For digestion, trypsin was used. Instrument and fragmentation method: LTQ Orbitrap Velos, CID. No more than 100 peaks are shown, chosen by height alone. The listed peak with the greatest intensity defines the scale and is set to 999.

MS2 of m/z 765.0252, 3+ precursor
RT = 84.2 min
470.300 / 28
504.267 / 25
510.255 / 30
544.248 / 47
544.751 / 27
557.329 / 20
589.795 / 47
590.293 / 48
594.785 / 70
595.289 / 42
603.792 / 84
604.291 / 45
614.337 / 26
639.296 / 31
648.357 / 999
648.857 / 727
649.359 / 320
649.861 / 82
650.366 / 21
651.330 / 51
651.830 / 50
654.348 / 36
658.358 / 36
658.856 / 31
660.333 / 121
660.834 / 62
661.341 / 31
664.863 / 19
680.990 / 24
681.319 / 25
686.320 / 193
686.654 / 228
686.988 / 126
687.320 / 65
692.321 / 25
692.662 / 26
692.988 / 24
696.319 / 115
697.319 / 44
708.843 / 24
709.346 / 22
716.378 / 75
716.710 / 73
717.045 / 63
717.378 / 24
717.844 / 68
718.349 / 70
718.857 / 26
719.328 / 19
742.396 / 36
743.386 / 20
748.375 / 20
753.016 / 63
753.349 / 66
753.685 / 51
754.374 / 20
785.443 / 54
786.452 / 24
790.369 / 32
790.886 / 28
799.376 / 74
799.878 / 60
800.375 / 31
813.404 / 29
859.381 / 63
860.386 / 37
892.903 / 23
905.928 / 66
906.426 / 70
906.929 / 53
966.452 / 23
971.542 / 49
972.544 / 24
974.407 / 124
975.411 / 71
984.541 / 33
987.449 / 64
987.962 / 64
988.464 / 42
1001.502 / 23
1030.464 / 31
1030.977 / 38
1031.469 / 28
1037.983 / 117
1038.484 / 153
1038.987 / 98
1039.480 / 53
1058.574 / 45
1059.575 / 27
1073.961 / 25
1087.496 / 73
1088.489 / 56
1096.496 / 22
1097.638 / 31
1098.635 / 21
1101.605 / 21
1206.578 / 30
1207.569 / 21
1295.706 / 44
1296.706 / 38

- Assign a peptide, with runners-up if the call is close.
    AFTYGETVHSLIDYGEFESK (confidence 0.99)

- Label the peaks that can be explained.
  y(18)++ isotope = 1038.48; y(8) = 974.41; b(12)++ = 660.33; y(18)++ = 1037.98; y(6) = 696.32; y(18)++ 2nd isotope = 1038.99; b(11)++ = 603.79; b(14)++ = 799.38; y(9) = 1087.50; y(8) isotope = 975.41; y(16)++ isotope = 906.43; b(11)-H2O++ = 594.79; b(13)++ isotope = 718.35; b(13)++ = 717.84; y(16)++ = 905.93; y(17)++ = 987.45; y(7) = 859.38; b(12)++ isotope = 660.83; b(14)++ isotope = 799.88; y(18)++ 3rd isotope = 1039.48; y(16)++ 2nd isotope = 906.93; b(12)-H2O++ = 651.33; b(12)-H2O++ isotope = 651.83; y(9)++ = 544.25; b(11)++ isotope = 604.29; y(6) isotope = 697.32; b(11)-H2O++ isotope = 595.29; y(7) isotope = 860.39; b(14)-H2O++ = 790.37; b(14)++ 2nd isotope = 800.38; y(5) = 639.30; b(18)++ = 1030.46; b(12)++ 2nd isotope = 661.34; y(4) = 510.26; b(11) = 1206.58; y(9)++ isotope = 544.75; b(13)++ 2nd isotope = 718.86; y(18)+++ isotope = 692.66; y(18)+++ = 692.32; b(13)-H2O++ = 708.84; b(13)-H2O++ isotope = 709.35